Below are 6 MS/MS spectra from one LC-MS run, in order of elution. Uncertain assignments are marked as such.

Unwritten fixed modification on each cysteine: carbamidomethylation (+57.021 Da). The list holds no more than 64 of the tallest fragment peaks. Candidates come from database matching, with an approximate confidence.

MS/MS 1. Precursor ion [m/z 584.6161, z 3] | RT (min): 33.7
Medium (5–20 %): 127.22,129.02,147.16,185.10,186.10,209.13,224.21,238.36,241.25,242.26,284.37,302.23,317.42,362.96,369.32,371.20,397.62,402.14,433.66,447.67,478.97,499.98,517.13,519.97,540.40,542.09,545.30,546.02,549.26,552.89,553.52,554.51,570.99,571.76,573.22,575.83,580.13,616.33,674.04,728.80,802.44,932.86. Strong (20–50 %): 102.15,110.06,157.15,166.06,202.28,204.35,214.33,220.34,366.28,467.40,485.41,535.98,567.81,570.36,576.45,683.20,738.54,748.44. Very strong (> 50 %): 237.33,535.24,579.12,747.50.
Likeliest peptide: unassigned
Neutral mass: 1750.826 Da

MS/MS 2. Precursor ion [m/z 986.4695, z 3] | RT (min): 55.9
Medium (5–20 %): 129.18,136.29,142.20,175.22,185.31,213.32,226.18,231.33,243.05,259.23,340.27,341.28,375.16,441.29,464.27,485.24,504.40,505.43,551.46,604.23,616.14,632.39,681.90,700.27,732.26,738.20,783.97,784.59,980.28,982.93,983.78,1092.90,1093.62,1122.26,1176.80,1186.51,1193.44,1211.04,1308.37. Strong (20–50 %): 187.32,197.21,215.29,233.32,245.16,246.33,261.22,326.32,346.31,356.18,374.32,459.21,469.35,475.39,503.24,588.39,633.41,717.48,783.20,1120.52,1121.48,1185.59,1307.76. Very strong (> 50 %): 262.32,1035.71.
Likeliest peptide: LTEDEEGNPQLQQHQ[+0.9840]LITVTMSSDSR
Reliability: long shot, 30%
Competing matches: LTEDEEGNPQLQQ[+0.9840]HQLITVTMSSDSR, long shot, 20%; LTEDEEGNPQLQ[+0.9840]QHQLITVTMSSDSR, long shot, 20%; LTEDEEGNPQ[+0.9840]LQQHQLITVTMSSDSR, long shot, 15%
Neutral mass: 2956.387 Da
Fragment annotation, taking the likeliest candidate:
175.22 → y1
187.32 → a2
197.21 → b2-H2O
215.29 → b2
262.32 → y2
326.32 → b3-H2O
441.29 → b4-H2O
459.21 → b4
464.27 → y4
551.46 → y5
588.39 → b5
717.48 → b6
1035.71 → y18++
1092.90 → y19++
1121.48 → y20++
1176.80 → y21-H2O++
1185.59 → y21++
1307.76 → y23++

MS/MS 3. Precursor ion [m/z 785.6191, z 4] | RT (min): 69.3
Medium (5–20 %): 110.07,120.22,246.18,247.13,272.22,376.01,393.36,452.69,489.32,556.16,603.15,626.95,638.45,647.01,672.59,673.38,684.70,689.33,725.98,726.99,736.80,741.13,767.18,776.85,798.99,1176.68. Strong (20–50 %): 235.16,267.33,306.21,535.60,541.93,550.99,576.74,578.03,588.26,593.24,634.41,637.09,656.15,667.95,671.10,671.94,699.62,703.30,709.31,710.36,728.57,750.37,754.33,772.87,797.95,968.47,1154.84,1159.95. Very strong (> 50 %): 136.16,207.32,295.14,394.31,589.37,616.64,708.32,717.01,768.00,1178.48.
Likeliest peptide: AYAANSHQEQMLAQYVESFTQGSIEAHK selected as M+1
Reliability: long shot, 20%
Competing matches: AYAANSHQEQMLAQYVESFTQ[+0.9840]GSIEAHK, long shot, 10%; AYAAN[+0.9840]SHQEQMLAQYVESFTQGSIEAHK, long shot, 5%
Neutral mass: 3138.447 Da (M+1 peak)
Fragment annotation, taking the likeliest candidate:
110.07 → imm(H)
120.22 → imm(F)
136.16 → imm(Y)
235.16 → b2
306.21 → b3
550.99 → b10++
578.03 → b6
616.64 → b11++
708.32 → b13++
717.01 → y13++

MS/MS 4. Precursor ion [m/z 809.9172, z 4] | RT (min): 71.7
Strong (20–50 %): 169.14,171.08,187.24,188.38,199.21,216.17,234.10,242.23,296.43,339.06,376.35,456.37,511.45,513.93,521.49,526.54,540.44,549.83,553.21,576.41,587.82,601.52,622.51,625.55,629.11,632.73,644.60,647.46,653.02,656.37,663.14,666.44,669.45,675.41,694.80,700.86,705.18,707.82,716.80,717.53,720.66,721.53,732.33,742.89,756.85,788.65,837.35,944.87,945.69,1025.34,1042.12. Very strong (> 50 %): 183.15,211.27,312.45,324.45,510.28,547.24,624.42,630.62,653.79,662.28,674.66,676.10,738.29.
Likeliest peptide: QSPVDIDTATAQHDPALQPLLISYDK[+43.0058]AASK
Reliability: toss-up, 40%
Competing matches: none in contention
Neutral mass: 3235.640 Da
Fragment annotation:
216.17 → b2
234.10 → y2
376.35 → y4
547.24 → y5
662.28 → y6
663.14 → y6 M+1
788.65 → b15++ or y22-H2O+++
944.87 → b18++
1025.34 → y9

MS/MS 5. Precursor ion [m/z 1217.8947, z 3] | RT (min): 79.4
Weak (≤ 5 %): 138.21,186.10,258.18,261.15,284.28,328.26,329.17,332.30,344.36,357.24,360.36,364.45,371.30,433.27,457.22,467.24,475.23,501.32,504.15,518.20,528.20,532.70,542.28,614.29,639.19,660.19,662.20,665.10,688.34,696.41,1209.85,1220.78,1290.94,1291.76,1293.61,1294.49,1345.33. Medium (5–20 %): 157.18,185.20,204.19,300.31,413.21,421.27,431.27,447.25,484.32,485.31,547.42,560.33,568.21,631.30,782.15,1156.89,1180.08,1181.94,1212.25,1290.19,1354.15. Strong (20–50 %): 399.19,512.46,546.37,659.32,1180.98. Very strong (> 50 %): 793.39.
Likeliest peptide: AIVEDCSGIQFAPYTWSYPGIDKDFQ[+0.9840]DSGLDR
Reliability: very likely, 85%
Competing matches: none in contention
Mass error: +3.0 ppm
Intensity explained: 12%
Neutral mass: 3650.662 Da
Fragment annotation:
185.20 → b2
284.28 → b3
413.21 → b4
688.34 → b6
1180.98 → y20++
1220.78 → b11
1290.19 → y22++
1354.15 → y23++

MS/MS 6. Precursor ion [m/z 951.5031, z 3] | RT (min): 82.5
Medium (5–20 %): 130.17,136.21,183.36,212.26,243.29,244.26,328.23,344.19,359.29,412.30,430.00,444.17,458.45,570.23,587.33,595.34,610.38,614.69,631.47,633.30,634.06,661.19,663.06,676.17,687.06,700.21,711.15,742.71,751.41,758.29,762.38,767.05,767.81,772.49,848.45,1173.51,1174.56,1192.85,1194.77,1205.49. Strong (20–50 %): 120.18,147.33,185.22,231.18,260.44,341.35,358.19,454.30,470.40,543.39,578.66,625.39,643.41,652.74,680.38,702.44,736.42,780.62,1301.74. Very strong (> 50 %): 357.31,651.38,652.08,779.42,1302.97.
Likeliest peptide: IANLMHVPPSLFTEPNEISQYLPIK selected as M+1
Reliability: toss-up, 50%
Competing matches: IANLMHVPPSLFTEPN[+0.9840]EISQYLPIK, long shot, 35%
Neutral mass: 2851.487 Da (M+1 peak)
Fragment annotation, taking the likeliest candidate:
120.18 → imm(F)
130.17 → y1-NH3
136.21 → imm(Y)
147.33 → y1
185.22 → b2
357.31 → y3
358.19 → y3 M+1
412.30 → b4
470.40 → y4
543.39 → b5
587.33 → b11++
651.38 → y11++
652.08 → b12-H2O++
661.19 → b12++
680.38 → b6
702.44 → b13-H2O++
762.38 → b7-NH3
779.42 → b7
780.62 → b7 M+1
848.45 → y7
1301.74 → y11

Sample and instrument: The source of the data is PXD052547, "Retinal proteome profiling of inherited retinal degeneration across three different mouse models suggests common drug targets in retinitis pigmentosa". The material is from Mus musculus. The sample: material: retina; genotype: RhoP23H/WT heterozygous; health: retinitis pigmentosa model (autosomal dominant). Digestion: trypsin. The spectra come from Orbitrap Fusion Lumos, and fragmentation was by HCD. Fragment tolerance: 0.5 m/z.